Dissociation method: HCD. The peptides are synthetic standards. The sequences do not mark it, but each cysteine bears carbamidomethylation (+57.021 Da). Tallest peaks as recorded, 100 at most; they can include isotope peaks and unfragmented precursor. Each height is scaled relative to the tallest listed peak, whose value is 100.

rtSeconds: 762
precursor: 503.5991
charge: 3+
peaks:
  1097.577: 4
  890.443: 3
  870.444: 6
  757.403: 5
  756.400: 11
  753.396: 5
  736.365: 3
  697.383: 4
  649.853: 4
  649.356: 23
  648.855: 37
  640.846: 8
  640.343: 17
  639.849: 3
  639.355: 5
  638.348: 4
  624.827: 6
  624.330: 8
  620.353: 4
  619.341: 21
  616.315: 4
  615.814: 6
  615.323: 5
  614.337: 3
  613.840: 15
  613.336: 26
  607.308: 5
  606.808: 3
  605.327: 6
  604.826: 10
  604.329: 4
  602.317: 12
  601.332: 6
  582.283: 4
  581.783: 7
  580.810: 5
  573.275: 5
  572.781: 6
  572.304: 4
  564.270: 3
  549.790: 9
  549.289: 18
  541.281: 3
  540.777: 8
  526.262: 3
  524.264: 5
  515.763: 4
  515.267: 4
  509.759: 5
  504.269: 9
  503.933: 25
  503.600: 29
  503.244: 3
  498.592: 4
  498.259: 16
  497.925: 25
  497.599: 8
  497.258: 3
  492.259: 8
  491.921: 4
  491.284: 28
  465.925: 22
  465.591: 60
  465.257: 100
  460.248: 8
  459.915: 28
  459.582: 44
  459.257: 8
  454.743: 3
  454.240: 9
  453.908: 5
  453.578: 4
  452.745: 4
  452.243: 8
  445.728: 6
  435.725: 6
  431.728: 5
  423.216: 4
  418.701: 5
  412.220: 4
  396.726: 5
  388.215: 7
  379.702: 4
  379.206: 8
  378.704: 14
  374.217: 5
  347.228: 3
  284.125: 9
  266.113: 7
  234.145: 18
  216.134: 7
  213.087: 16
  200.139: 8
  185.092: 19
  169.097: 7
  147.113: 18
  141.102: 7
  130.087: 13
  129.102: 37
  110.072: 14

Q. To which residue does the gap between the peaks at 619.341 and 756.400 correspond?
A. Subtraction gives 137.059, which matches the residue mass of histidine (H) (137.059).

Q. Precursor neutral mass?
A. It is 1507.775 Da, since (m/z − 1.00728) × 3 gives that value.

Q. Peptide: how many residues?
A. Residue count: 14.

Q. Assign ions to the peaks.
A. 110.072 H immonium, 129.102 y1-H2O, 130.087 y1-NH3, 141.102 PA-CO internal, 147.113 y1, 169.097 PA internal, 185.092 a2, 200.139 AK internal, 213.087 b2, 216.134 y2-H2O, 234.145 y2, 266.113 b3-H2O, 284.125 b3, 347.228 y3, 378.704 y7 2+, 379.206 y7 2+ M+1, 412.220 b4, 435.725 y8 2+, 445.728 b8 2+, 465.257 y13 3+, 465.591 y13 3+ M+1, 465.925 y13 3+ M+2, 491.284 y5, 497.599 precursor-H2O 3+, 497.925 precursor-NH3 3+, 498.259 precursor-NH3 3+ M+1, 498.592 precursor-NH3 3+ M+2, 503.600 precursor 3+, 503.933 precursor 3+ M+1, 504.269 precursor 3+ M+2, 509.759 b9 2+, 526.262 b5, 540.777 y10-NH3 2+, 541.281 y10-NH3 2+ M+1, 549.289 y10 2+, 549.790 y10 2+ M+1, 572.781 b11-H2O 2+, 573.275 b11-NH3 2+, 581.783 b11 2+, 582.283 b11 2+ M+1, 601.332 y6-H2O, 602.317 y6-NH3, 604.329 y11-H2O 2+, 604.826 y11-NH3 2+, 605.327 y11-NH3 2+ M+1, 613.336 y11 2+, 613.840 y11 2+ M+1, 614.337 y11 2+ M+2, 619.341 y6, 640.343 y12-NH3 2+, 640.846 y12-NH3 2+ M+1, 648.855 y12 2+, 649.356 y12 2+ M+1, 649.853 y12 2+ M+2, 697.383 y13 2+, 736.365 b7-NH3, 753.396 b7, 756.400 y7, 757.403 y7 M+1, 870.444 y8, 890.443 b8, 1097.577 y10

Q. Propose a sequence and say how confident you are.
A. DPAKNINHQGSLSK - firm